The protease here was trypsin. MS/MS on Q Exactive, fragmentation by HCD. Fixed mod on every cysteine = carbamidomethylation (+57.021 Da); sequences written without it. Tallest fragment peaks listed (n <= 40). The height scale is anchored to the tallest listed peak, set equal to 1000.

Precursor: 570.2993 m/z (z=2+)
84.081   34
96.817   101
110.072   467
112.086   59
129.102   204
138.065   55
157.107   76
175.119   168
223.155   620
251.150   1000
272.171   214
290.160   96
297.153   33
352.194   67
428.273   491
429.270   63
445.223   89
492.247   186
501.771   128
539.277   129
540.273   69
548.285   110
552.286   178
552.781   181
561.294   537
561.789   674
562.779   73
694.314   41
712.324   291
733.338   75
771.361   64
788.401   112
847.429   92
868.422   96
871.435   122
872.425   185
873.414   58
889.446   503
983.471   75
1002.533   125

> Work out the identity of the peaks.
110.072: imm H, 112.086: imm R-NH3, 157.107: y(1)-H2O, 175.119: y(1), 223.155: a(2), 251.150: b(2), 272.171: y(2), 352.194: b(3), 428.273: y(3), 445.223: y(8)^2, 501.771: y(9)^2, 561.294: precursor-H2O^2, 561.789: precursor-NH3^2, 694.314: b(7)-H2O, 712.324: b(7), 788.401: y(7), 868.422: b(8), 871.435: y(8)-H2O, 872.425: y(8)-NH3, 889.446: y(8), 1002.533: y(9)

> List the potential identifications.
HLTGTSDRPR (firm, 99%)

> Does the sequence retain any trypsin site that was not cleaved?
Missed cleavages: none.